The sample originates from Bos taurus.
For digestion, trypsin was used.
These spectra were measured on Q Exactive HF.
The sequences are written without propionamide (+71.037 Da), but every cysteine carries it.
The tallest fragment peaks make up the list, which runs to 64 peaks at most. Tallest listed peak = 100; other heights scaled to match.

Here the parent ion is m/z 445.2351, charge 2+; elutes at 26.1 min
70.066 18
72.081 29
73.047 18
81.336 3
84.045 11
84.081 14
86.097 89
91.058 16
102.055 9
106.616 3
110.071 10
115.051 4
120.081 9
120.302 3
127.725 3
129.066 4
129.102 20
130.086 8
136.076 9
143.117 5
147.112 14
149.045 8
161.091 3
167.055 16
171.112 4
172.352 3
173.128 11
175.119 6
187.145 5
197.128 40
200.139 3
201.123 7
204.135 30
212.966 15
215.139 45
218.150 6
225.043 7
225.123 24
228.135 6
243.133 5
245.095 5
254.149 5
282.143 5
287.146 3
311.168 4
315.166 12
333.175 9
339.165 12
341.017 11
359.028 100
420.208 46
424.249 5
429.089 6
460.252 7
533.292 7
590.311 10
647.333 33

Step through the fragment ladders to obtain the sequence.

Precursor m/z = 445.2351, charge = 2+, neutral mass = 888.456 Da.

Reading the y ions from the C-terminus, with water plus a proton (19.018) as the start:
y1 147.112: +128.094 = K
y2 204.135: +57.023 = G
y3 333.175: +129.040 = E
y4 420.208: +87.033 = S
y5 533.292: +113.084 = L/I
y6 590.311: +57.019 = G
y7 647.333: +57.022 = G
Beyond the last y ion, up to the whole peptide (MH+): 242.13 = a gap that could be E + L/I, or K + N

Reading, N- to C-terminus: <gap 242.13>GGLSEGK (unresolved stretches are given as masses). Read L as L or I.

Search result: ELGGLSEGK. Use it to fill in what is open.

- EL: calculated 242.127, observed 242.13
Calculated mass 888.455 Da; observed 888.456 Da.

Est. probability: 0.99
Fragment annotation: Imm-L/I = 86.097, y4 = 420.208, a2 = 215.139, y7 = 647.333, y2 = 204.135, b2-H2O = 225.123, y1-H2O = 129.102, y1 = 147.112, Imm-K-NH3 = 84.081, y3-H2O = 315.166, b4-H2O = 339.165, Imm-E-H2O = 84.045, LS-CO internal = 173.128, y6 = 590.311, a1 = 102.055, y3 = 333.175, y1-NH3 = 130.086, y5 = 533.292, LS internal = 201.123, LGG internal = 228.135, b2 = 243.133, b3-H2O = 282.143, LG-CO internal = 143.117, GG internal = 115.051, LG internal = 171.112, y6-NH3^2 = 287.146